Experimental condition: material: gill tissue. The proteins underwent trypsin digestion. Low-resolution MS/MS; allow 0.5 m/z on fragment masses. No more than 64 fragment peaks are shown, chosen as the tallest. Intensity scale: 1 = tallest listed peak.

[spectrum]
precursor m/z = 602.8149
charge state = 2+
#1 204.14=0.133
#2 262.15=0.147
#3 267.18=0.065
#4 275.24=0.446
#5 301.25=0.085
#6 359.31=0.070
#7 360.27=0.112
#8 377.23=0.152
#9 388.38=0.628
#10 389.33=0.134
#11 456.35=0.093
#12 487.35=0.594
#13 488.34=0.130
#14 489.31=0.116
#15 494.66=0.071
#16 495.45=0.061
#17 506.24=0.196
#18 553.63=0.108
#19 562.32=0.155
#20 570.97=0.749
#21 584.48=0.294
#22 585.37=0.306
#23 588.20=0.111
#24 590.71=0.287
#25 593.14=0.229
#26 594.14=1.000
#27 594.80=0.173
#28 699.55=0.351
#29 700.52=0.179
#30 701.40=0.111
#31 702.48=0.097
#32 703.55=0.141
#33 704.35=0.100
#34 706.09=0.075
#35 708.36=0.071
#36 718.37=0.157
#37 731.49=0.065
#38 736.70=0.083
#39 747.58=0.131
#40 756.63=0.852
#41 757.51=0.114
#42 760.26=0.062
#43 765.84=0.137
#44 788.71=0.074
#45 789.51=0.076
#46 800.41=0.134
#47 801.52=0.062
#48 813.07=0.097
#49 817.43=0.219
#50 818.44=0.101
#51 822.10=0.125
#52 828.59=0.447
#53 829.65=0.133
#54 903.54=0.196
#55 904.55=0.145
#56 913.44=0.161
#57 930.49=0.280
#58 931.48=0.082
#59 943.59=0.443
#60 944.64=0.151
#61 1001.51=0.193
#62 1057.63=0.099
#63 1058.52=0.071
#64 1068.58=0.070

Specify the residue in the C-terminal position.
It is lysine (K).

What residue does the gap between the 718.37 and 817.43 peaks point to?
Between the peaks lies a gap of 99.06, matching valine (V), for which the residue mass is 99.07.

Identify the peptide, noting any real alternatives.
M[+15.9949]NDEVIVIAGK
ID confidence: 0.99

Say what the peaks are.
y2	204.14
y3	275.24
y4	388.38
y5	487.35
y7	699.55
y8	828.59
y9	943.59
y10	1057.63
b2	262.15
b3	377.23
b4	506.24
b6	718.37
b7	817.43
b8	930.49
b9	1001.51
b3-18	359.31
b5-17	588.20
b7-17	800.41
b8-17	913.44
a7	789.51
p-18(2+)	594.14
y4 M+1	389.33
y5 M+1	488.34
y7 M+1	700.52
b7-17 M+1	801.52
b7 M+1	818.44
y8 M+1	829.65
b8 M+1	931.48
y9 M+1	944.64

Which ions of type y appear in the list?
y2, y3, y4, y5, y7, y8, y9 and y10.